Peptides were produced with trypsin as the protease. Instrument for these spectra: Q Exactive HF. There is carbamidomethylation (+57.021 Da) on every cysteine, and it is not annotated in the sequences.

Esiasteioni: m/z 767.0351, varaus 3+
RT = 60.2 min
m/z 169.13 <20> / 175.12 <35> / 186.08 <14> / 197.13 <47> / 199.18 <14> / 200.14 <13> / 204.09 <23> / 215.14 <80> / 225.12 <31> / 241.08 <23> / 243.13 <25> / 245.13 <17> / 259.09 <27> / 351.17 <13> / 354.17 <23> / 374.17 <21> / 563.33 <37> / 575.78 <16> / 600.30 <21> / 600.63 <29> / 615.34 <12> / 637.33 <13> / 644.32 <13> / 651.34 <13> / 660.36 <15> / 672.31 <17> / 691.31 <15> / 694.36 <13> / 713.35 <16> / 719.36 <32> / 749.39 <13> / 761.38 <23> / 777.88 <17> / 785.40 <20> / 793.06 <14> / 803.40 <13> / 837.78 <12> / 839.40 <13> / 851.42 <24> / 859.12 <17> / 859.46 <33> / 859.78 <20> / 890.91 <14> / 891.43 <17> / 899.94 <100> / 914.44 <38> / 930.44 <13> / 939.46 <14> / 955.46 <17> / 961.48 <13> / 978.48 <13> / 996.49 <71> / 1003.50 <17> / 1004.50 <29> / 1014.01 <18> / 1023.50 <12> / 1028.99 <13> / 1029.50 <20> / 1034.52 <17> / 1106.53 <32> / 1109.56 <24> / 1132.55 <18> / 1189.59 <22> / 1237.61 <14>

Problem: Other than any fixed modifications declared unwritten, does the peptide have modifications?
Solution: The answer is no.

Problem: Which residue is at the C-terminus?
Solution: R = arginine.

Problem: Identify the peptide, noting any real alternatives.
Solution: EIEEPFESTQIGSSAMPYKR (prob. 99%)

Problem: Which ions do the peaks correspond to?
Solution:
y1 175.12
y4 563.33
y5 694.36
y8 939.46
y9 996.49
y10 1109.56
y13++ 713.35
y14++ 777.88
y15++ 851.42
y16++ 899.94
y18++ 1028.99
b2 243.13
y9-H2O 978.48
y16-NH3++ 891.43
y17-H2O++ 955.46
b2-H2O 225.12
b3-H2O 354.17
a2 215.14
internal EPF 374.17
y18++ 13C 1029.50